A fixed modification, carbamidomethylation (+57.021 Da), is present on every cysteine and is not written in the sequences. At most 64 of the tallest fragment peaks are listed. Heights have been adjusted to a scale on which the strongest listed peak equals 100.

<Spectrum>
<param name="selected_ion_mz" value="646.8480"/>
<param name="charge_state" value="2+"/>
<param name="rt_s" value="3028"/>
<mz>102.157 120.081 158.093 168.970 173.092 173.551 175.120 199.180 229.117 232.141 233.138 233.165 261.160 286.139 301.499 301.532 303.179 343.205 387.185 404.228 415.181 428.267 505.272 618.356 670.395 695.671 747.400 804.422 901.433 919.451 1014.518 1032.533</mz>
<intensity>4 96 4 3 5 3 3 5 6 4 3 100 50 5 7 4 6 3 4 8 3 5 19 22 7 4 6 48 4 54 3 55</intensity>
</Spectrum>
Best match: FLLDGELTTAGR, confident
Calculated mass: 1291.6772 Da | Precursor mass error: +3.3 ppm | Backbone bonds with an ion: 10 of 11 | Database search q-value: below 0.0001
Annotated peaks:
233.165: a2+
120.081: imm F
1032.533: y10+
919.451: y9+
261.160: b2+
804.422: y8+
618.356: y6+
505.272: y5+
404.228: y4+
747.400: y7+
229.117: internal LD
303.179: y3+
286.139: internal LDG
173.092: internal TA
232.141: y2+
901.433: y9-H2O+
158.093: y1-NH3+
1014.518: y10-H2O+
415.181: internal LDGE
175.120: y1+

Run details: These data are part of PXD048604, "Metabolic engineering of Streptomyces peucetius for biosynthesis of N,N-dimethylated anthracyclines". The sample was prepared from Streptomyces peucetius subsp. caesius. Digestion was done with trypsin. Data were collected with HCD fragmentation on Q Exactive HF.